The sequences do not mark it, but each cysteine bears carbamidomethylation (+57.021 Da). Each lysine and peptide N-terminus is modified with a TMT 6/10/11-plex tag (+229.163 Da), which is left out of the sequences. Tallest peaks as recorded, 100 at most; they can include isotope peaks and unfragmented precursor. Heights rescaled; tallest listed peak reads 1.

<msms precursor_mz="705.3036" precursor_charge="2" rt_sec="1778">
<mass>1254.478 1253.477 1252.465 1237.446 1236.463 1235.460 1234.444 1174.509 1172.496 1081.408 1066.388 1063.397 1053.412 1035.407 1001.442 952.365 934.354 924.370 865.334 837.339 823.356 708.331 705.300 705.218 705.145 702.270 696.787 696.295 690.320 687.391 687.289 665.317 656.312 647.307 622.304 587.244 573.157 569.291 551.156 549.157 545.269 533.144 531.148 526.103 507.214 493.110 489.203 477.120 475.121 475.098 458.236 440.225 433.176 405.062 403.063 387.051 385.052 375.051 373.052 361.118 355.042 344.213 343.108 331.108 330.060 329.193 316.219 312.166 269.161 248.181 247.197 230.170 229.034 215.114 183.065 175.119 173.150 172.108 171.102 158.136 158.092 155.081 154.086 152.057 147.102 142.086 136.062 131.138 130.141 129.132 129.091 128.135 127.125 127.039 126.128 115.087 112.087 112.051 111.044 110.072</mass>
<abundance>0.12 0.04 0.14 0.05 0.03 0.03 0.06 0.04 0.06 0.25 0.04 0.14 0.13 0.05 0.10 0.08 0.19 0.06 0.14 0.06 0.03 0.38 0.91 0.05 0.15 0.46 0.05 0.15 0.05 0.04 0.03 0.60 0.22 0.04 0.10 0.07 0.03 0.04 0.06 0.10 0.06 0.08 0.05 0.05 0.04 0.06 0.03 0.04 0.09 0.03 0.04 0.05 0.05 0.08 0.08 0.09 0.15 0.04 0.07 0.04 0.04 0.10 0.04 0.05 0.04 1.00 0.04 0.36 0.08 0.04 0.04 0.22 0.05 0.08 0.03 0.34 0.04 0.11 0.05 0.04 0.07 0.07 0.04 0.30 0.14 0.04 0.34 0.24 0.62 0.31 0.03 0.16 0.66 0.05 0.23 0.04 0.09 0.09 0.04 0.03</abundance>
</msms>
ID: NY[+79.9663]DYSEPGR [0.99]
Calculated mass: 1408.5863 Da | Precursor mass error: +4.5 ppm | Bonds covered: 7 of 8 | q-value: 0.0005 | Taxon: Homo sapiens | Neutral mass: 1408.593 Da
Ions assigned: 112.09: imm. R-NH3, 126.13: reporter, 127.13: reporter, 128.14: reporter, 129.13: reporter, 130.14: reporter, 131.14: reporter, 155.08: PG internal, 158.09: y1-NH3, 175.12: y1, 215.11: y2-NH3, 230.17: cleaved tag, 312.17: y3-NH3, 316.22: a1, 329.19: y3, 344.21: b1, 440.23: y4-H2O, 458.24: y4, 545.27: y5, 587.24: b2, 656.31: prec-H3PO4 2+, 690.32: y6-H2O, 696.30: prec-H2O 2+, 696.79: prec-NH3 2+, 702.27: b3, 705.30: prec 2+, 708.33: y6, 823.36: y7, 837.34: a4, 865.33: b4, 924.37: a5, 934.35: b5-H2O, 952.37: b5, 1053.41: a6, 1063.40: b6-H2O, 1066.39: y8, 1081.41: b6

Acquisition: organism=Homo sapiens. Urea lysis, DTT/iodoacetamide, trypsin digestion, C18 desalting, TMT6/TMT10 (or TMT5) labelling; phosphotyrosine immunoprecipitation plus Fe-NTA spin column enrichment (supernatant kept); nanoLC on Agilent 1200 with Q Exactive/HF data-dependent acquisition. Recorded for this sample: strain: patient-derived xenograft line GBM22; material: glioblastoma xenograft tumour tissue; health: glioblastoma; method: TMT6plex labelling. The peptides result from digestion with trypsin. MS2 fragmentation method: HCD.